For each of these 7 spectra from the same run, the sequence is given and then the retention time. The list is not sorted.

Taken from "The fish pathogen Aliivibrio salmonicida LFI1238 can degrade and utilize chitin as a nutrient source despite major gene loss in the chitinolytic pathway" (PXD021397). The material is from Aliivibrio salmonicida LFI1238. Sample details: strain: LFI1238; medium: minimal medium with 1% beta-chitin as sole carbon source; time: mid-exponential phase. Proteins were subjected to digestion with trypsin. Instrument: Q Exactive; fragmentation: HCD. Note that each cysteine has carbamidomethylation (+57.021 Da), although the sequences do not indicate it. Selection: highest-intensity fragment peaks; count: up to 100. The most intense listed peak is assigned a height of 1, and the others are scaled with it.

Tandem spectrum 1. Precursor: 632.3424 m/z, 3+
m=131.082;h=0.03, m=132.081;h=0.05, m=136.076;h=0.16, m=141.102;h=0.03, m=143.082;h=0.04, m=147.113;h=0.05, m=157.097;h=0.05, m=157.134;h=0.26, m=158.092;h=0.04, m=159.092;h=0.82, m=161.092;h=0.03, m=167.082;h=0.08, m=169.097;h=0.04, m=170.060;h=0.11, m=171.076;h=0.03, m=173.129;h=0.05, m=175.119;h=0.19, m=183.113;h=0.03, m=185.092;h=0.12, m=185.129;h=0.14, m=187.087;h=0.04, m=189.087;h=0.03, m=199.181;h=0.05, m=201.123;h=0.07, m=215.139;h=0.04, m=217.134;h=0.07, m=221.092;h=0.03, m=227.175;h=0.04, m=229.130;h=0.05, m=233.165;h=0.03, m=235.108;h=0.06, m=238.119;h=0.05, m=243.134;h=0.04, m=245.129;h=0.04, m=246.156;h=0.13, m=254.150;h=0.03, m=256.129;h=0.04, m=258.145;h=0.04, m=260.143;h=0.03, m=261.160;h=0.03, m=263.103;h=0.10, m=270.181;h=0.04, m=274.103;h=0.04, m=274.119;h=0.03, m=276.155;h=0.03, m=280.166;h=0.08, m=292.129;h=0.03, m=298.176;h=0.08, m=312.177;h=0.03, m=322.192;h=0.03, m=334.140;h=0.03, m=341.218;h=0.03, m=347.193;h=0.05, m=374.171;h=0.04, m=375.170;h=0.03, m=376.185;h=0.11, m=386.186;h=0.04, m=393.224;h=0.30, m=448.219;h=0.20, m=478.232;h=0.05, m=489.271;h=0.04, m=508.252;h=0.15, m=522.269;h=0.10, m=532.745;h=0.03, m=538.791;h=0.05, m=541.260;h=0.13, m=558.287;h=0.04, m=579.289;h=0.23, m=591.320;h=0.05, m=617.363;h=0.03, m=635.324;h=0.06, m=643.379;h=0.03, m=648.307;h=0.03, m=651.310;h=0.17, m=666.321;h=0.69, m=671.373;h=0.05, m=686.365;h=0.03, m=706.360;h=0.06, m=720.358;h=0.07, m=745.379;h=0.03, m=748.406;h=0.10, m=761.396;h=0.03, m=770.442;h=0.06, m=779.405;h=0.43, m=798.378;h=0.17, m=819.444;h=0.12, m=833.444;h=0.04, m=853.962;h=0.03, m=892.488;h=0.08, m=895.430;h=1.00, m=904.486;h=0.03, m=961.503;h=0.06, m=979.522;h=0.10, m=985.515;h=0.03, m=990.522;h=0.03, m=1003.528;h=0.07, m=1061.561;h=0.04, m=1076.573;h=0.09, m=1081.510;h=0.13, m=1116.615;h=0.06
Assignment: MKDFLIAPSILSADFAR
Match confidence: 99%
Ions assigned:
y1+: 175.119
y2+: 246.156
y3+: 393.224
y4+: 508.252
y5+: 579.289
y6+: 666.321
y7+: 779.405
y8+: 892.488
y9+: 979.522
y10+: 1076.573
y10++: 538.791
b2+: 260.143
b3+: 375.170
b5+: 635.324
b6+: 748.406
b7+: 819.444
b9+: 1003.528
b10+: 1116.615
y1-NH3+: 158.092
y2-NH3+: 229.130
y6-H2O+: 648.307
y7-H2O+: 761.396
y9-H2O+: 961.503
b9-H2O+: 985.515
APS-H2O internal: 238.119
APS internal: 256.129
SAD internal: 274.103
PSI-H2O internal: 280.166
PSI internal: 298.176
ADF internal: 334.140
DFL internal: 376.185
DFLI internal: 489.271
tR = 50.8 min

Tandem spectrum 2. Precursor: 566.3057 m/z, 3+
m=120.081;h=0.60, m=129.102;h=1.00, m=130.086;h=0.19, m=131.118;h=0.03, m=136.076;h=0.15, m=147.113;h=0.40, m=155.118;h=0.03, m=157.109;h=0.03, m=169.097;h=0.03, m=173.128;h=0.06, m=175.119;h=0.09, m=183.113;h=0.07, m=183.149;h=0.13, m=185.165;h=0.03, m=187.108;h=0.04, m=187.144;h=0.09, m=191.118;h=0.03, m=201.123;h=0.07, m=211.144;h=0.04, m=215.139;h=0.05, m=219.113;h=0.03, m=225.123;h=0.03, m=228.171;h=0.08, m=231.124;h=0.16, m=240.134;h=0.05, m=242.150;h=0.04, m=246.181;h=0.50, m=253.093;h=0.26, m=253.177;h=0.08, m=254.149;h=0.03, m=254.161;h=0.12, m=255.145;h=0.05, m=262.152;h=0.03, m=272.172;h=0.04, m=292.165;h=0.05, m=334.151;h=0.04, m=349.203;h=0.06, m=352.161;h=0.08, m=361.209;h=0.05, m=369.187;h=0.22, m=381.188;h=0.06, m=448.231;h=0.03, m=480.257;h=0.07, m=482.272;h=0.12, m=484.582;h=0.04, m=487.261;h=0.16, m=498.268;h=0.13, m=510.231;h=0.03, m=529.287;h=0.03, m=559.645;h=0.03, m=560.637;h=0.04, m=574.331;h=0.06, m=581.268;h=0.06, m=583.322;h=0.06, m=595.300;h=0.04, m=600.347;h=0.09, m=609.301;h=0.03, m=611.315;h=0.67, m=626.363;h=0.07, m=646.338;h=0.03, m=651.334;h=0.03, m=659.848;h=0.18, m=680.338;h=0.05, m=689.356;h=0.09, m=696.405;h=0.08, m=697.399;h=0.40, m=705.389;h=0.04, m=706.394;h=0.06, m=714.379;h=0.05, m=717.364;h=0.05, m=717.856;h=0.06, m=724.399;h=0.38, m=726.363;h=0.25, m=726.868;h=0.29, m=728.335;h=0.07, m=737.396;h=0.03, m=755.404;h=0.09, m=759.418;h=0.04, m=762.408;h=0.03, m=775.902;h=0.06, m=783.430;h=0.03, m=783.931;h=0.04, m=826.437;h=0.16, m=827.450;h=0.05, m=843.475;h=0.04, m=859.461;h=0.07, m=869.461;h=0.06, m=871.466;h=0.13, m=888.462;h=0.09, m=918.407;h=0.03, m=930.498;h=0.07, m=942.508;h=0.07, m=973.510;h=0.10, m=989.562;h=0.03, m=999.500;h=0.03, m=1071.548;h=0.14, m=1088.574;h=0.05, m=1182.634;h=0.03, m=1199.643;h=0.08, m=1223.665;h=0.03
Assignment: RPDLEIFAEKHDVK
Match confidence: 99%
Ions assigned:
y1+: 147.113
y2+: 246.181
y3+: 361.209
y4+: 498.268
y5+: 626.363
y6+: 755.404
y7+: 826.437
y8+: 973.510
y8++: 487.261
b2+: 254.161
b3+: 369.187
b4+: 482.272
b5+: 611.315
b6+: 724.399
b7+: 871.466
b8+: 942.508
b9+: 1071.548
b10+: 1199.643
b12++: 726.363
b13++: 775.902
y1-H2O+: 129.102
y1-NH3+: 130.086
y2-H2O+: 228.171
y4-H2O+: 480.257
y6-H2O+: 737.396
b3-NH3+: 352.161
b6-H2O+: 706.394
b11-H2O++: 659.848
b12-H2O++: 717.364
b12-NH3++: 717.856
a5+: 583.322
a6+: 696.405
a7+: 843.475
FA-CO internal: 191.118
FA internal: 219.113
HD internal: 253.093
KHD internal: 381.188
EKHD internal: 510.231
imm F: 120.081
b12++ M+1: 726.868
tR = 19.6 min

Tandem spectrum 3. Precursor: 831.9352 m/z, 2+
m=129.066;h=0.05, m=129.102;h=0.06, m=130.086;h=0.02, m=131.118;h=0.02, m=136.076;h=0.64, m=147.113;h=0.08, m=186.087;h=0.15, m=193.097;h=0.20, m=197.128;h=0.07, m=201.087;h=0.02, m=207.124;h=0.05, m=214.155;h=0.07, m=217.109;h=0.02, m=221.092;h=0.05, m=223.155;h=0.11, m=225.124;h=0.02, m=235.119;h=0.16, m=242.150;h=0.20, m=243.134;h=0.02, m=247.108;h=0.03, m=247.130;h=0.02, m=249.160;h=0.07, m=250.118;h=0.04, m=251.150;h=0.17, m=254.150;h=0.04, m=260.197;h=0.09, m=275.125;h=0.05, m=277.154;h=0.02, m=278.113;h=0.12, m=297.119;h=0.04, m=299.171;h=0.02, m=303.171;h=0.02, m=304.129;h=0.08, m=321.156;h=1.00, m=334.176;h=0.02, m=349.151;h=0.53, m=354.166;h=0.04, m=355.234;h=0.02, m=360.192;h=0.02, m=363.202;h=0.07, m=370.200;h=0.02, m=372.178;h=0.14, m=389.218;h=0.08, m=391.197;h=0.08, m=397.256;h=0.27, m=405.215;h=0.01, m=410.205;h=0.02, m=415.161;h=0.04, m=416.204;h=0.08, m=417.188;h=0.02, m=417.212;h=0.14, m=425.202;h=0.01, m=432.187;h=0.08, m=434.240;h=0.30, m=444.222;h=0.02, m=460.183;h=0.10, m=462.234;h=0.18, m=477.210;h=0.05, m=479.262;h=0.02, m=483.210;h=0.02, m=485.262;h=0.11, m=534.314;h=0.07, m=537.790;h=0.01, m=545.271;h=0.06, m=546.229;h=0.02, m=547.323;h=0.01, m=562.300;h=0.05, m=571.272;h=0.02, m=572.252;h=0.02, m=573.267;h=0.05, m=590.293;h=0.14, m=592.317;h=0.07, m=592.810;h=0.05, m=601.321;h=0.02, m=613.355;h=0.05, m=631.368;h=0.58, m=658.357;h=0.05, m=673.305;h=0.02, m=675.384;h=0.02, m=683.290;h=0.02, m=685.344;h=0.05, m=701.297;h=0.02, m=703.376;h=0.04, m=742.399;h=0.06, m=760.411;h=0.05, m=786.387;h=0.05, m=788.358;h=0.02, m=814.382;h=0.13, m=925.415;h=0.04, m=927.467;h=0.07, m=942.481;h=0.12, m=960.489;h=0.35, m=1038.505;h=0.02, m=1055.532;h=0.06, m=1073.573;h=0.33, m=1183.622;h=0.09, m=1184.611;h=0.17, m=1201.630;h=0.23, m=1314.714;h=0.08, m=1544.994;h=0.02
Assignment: AGGYIQIEAEPHHIK
Match confidence: 99%
Ions assigned:
y1+: 147.113
y2+: 260.197
y3+: 397.256
y4+: 534.314
y5+: 631.368
y6+: 760.411
y8+: 960.489
y9+: 1073.573
y10+: 1201.630
y10++: 601.321
y11+: 1314.714
b2+: 129.066
b3+: 186.087
b4+: 349.151
b5+: 462.234
b6+: 590.293
b7+: 703.376
y1-H2O+: 129.102
y1-NH3+: 130.086
y6-H2O+: 742.399
y8-H2O+: 942.481
y10-H2O+: 1183.622
y10-NH3+: 1184.611
y10-H2O++: 592.317
y10-NH3++: 592.810
b5-H2O+: 444.222
b6-NH3+: 573.267
a4+: 321.156
a5+: 434.240
a6+: 562.300
a7+: 675.384
GY-CO internal: 193.097
EA internal: 201.087
PH-CO internal: 207.124
IQ-CO internal: 214.155
GY internal: 221.092
HI-CO internal: 223.155
IE-H2O internal: 225.124
PH internal: 235.119
IQ internal: 242.150
IE internal: 243.134
HH-CO internal: 247.130
YI-CO internal: 249.160
HI internal: 251.150
HH internal: 275.125
YI internal: 277.154
GGY internal: 278.113
GYI internal: 334.176
IQI internal: 355.234
PHH internal: 372.178
GGYI internal: 391.197
YIQ internal: 405.215
PHHI internal: 485.262
imm Y: 136.076
tR = 17.6 min

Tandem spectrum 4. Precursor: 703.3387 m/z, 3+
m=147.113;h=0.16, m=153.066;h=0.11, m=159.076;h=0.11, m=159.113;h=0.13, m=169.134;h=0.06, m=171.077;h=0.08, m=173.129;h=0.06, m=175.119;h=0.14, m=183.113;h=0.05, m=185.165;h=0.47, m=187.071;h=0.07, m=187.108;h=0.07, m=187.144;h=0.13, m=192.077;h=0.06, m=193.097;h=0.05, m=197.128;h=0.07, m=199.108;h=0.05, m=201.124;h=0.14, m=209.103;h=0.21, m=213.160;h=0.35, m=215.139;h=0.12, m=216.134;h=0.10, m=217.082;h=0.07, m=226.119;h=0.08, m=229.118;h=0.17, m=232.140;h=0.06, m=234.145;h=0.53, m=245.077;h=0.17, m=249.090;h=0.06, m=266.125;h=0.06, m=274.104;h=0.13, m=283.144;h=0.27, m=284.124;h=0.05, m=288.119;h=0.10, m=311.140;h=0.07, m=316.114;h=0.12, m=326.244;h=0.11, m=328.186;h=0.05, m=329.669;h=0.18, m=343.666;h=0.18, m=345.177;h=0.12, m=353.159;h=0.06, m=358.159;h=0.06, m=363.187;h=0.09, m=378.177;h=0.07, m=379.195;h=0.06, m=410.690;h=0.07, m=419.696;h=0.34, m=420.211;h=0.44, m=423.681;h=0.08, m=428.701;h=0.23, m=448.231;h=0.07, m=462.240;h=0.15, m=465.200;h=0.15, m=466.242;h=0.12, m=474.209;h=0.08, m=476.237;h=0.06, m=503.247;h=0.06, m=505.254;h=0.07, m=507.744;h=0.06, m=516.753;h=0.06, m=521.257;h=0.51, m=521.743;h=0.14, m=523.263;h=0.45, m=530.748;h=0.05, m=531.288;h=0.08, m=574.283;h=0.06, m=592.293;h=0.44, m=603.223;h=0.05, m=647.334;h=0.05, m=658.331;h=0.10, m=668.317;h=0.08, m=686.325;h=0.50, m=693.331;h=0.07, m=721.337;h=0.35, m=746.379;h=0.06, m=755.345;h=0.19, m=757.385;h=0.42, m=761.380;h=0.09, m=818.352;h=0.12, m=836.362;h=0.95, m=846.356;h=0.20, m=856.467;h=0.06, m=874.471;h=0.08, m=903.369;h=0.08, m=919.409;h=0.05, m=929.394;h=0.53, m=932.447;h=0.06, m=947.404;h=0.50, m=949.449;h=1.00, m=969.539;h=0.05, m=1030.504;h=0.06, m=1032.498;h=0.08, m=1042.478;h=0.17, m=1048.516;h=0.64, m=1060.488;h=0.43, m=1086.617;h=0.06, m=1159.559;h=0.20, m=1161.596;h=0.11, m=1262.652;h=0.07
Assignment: AHGSLGYCTLVLDEATGESK
Match confidence: 99%
Ions assigned:
y1+: 147.113
y2+: 234.145
y3+: 363.187
y4+: 420.211
y5+: 521.257
y6+: 592.293
y7+: 721.337
y8+: 836.362
y9+: 949.449
y10+: 1048.516
y11+: 1161.596
y12+: 1262.652
b2+: 209.103
b3+: 266.125
b4+: 353.159
b5+: 466.242
b6+: 523.263
b7+: 686.325
b7++: 343.666
b8+: 846.356
b8++: 423.681
b9+: 947.404
b9++: 474.209
b10+: 1060.488
b10++: 530.748
b11+: 1159.559
y2-H2O+: 216.134
y3-H2O+: 345.177
y5-H2O+: 503.247
y6-H2O+: 574.283
y8-H2O+: 818.352
y10-H2O+: 1030.504
b5-H2O+: 448.231
b6-H2O+: 505.254
b7-H2O+: 668.317
b9-H2O+: 929.394
b9-H2O++: 465.200
b10-H2O+: 1042.478
b10-H2O++: 521.743
a7+: 658.331
a9+: 919.409
a10+: 1032.498
TG internal: 159.076
SL-CO internal: 173.129
SL-H2O internal: 183.113
LV-CO internal: 185.165
GE internal: 187.071
TL-CO internal: 187.144
TL-H2O internal: 197.128
SL internal: 201.124
LV internal: 213.160
TL internal: 215.139
ES internal: 217.082
LD internal: 229.118
DE internal: 245.077
GES internal: 274.104
TGE internal: 288.119
DEA internal: 316.114
LVL internal: 326.244
VLD internal: 328.186
LDE internal: 358.159
tR = 31.9 min

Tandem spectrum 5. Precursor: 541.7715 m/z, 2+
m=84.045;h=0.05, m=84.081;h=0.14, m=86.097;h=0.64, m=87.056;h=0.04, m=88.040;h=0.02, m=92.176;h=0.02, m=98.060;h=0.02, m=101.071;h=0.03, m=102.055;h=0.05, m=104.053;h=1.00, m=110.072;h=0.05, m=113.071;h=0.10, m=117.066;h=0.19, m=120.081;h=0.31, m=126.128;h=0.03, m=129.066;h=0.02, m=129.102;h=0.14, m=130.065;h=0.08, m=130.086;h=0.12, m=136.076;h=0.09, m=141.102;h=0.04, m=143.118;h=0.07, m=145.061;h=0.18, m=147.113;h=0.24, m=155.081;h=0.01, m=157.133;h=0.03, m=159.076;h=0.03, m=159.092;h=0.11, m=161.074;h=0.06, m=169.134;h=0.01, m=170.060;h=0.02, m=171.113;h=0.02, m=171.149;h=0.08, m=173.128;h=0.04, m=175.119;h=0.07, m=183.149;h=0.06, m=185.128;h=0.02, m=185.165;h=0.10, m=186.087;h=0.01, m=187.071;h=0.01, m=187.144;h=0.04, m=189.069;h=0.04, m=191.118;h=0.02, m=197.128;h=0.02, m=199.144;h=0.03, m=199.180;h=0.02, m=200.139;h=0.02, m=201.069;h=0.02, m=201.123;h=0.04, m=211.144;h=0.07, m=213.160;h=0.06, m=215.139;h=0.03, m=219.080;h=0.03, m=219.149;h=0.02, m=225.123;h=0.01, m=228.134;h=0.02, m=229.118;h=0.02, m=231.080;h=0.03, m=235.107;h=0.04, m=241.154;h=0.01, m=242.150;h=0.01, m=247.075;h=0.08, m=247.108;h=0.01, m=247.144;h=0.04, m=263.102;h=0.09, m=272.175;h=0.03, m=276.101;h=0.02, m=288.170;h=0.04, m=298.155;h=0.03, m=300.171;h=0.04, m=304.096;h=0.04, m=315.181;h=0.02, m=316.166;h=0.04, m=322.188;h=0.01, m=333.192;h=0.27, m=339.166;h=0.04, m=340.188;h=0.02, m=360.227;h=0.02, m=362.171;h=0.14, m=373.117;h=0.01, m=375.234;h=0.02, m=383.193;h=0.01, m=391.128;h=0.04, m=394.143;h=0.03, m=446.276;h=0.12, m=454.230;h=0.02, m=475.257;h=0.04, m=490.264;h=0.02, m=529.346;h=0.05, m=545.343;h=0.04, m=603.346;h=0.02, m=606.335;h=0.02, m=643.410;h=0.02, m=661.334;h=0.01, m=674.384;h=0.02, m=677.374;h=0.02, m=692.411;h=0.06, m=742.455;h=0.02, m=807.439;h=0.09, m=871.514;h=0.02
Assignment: SGMDFVLWK
Match confidence: 99%
Ions assigned:
y1+: 147.113
y2+: 333.192
y3+: 446.276
y4+: 545.343
y5+: 692.411
y6+: 807.439
b2+: 145.061
b3+: 276.101
b4+: 391.128
y1-H2O+: 129.102
y1-NH3+: 130.086
y2-H2O+: 315.181
y2-NH3+: 316.166
b4-H2O+: 373.117
a2+: 117.066
GM-CO internal: 161.074
VL-CO internal: 185.165
GM internal: 189.069
VL internal: 213.160
MD-CO internal: 219.080
FV-CO internal: 219.149
DF-CO internal: 235.107
MD internal: 247.075
FV internal: 247.144
DF internal: 263.102
LW-CO internal: 272.175
LW internal: 300.171
GMD internal: 304.096
FVL internal: 360.227
DFV internal: 362.171
MDF internal: 394.143
DFVL internal: 475.257
imm K-NH3: 84.081
imm L/I: 86.097
imm D: 88.040
imm M: 104.053
imm F: 120.081
imm W: 159.092
tR = 45.8 min

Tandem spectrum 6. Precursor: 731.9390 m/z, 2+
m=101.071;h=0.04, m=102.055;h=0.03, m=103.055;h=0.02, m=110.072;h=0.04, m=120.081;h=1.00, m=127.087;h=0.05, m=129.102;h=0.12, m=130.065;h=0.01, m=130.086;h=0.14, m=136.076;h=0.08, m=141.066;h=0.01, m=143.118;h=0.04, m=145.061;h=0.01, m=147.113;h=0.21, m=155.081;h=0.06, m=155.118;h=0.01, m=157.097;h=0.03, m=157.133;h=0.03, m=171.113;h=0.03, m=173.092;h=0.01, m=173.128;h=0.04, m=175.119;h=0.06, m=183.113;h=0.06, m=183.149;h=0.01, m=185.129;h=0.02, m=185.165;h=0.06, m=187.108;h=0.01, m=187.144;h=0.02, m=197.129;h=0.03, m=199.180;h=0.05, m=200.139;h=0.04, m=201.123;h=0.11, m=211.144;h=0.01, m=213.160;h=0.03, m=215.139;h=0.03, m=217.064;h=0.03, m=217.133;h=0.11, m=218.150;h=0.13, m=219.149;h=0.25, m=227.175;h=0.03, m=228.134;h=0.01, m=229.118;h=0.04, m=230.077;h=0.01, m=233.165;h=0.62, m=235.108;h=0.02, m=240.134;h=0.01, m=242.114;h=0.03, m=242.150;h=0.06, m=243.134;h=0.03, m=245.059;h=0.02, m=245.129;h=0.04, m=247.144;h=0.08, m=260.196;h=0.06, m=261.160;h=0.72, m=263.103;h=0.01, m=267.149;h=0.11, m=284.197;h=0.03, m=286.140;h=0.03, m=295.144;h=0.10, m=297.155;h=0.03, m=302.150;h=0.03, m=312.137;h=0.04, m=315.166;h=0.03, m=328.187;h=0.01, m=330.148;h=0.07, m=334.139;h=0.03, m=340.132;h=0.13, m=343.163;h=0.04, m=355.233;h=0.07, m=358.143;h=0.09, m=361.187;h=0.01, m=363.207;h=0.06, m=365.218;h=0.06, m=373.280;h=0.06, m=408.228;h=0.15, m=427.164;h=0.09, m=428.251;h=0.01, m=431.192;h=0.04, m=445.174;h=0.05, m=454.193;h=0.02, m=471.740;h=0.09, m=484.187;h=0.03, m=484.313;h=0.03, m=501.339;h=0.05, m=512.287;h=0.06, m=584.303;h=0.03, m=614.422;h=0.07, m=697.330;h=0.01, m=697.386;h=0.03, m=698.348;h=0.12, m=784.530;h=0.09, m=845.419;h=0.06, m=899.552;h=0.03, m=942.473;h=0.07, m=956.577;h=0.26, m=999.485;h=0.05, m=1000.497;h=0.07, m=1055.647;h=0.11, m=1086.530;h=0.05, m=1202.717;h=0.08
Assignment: IFFVGDGILQLLK
Match confidence: 99%
Ions assigned:
y1+: 147.113
y2+: 260.196
y3+: 373.280
y4+: 501.339
y5+: 614.422
y7+: 784.530
y8+: 899.552
y9+: 956.577
y10+: 1055.647
y11+: 1202.717
b2+: 261.160
b3+: 408.228
y1-H2O+: 129.102
y1-NH3+: 130.086
y4-NH3+: 484.313
a2+: 233.165
GI-CO internal: 143.118
VG internal: 157.097
GI internal: 171.113
IL-CO internal: 199.180
FV-CO internal: 219.149
IL internal: 227.175
GDG internal: 230.077
LQ internal: 242.150
FV internal: 247.144
FF-CO internal: 267.149
GIL internal: 284.197
DGI internal: 286.140
FF internal: 295.144
GDGI internal: 343.163
ILQ internal: 355.233
imm Q: 101.071
imm F: 120.081
Further peaks fit a co-eluting peptide: CTISGPFGEFFAK, 2+, precursor 730.85. Ions: y2+ 218.150, y3+ 365.218, y4+ 512.287, y6+ 698.348, y7+ 845.419, y8+ 942.473, y10+ 1086.530
tR = 67.6 min

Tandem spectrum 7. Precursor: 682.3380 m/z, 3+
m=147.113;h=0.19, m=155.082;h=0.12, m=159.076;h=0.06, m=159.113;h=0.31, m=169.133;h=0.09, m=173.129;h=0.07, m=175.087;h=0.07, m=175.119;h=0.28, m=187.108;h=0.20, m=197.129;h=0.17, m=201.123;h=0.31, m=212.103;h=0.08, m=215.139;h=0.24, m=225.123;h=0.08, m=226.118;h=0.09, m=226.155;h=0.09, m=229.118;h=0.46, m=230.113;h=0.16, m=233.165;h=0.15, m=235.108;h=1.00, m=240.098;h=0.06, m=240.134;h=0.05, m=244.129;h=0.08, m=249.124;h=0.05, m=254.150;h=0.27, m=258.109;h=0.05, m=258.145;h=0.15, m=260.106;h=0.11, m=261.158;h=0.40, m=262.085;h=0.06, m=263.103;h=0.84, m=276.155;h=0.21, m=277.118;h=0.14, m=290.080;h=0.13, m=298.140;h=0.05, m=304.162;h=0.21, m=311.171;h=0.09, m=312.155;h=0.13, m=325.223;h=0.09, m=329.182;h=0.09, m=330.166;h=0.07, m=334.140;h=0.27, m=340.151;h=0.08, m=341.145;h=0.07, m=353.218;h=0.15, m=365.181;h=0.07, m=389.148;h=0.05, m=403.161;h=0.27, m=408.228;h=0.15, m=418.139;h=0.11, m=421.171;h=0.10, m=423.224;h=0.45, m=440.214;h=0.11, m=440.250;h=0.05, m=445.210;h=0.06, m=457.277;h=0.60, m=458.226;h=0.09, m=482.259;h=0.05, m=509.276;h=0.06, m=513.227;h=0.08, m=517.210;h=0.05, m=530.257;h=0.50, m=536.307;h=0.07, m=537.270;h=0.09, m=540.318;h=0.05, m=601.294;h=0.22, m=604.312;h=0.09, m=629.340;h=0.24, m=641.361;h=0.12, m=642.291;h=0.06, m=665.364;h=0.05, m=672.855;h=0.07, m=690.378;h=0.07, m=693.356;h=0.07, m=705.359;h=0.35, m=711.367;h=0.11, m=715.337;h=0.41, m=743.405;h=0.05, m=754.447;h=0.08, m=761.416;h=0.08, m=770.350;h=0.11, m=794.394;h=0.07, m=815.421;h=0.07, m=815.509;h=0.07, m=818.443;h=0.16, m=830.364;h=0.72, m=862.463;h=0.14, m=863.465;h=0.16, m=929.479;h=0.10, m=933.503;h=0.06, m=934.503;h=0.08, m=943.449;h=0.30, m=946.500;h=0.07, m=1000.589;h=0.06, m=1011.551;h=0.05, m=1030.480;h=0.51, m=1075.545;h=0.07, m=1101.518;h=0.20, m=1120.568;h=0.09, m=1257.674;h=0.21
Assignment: VETQPGVVCEQITM(+15.99)PVNK
Match confidence: 99%
Ions assigned:
y1+: 147.113
y2+: 261.158
y4+: 457.277
y5+: 604.312
y6+: 705.359
y7+: 818.443
y8+: 946.500
y9+: 1075.545
y14++: 794.394
b2+: 229.118
b3+: 330.166
b4+: 458.226
b7+: 711.367
y2-NH3+: 244.129
y4-NH3+: 440.250
y5-CH4SO+: 540.318
y6-CH4SO+: 641.361
y7-CH4SO+: 754.447
y8-NH3+: 929.479
y9-CH4SO+: 1011.551
b3-H2O+: 312.155
b4-H2O+: 440.214
b5-H2O+: 537.270
b7-H2O+: 693.356
a2+: 201.123
PGV internal: 254.150
PVN internal: 311.171
PGVV internal: 353.218
VCE internal: 389.148
CEQ internal: 418.139
TM(+15.99)PV internal: 445.210
VCEQ internal: 517.210
PGVVCE internal: 642.291
Further peaks fit a co-eluting peptide: DFASIDNAPEER, 2+, precursor 682.31. Ions: y1+ 175.119, b2+ 263.103, y2+ 304.162, b3+ 334.140, b4+ 421.171, y4+ 530.257, y5+ 601.294, y6+ 715.337, y7+ 830.364, y8+ 943.449, y9+ 1030.480, y10+ 1101.518
tR = 26.2 min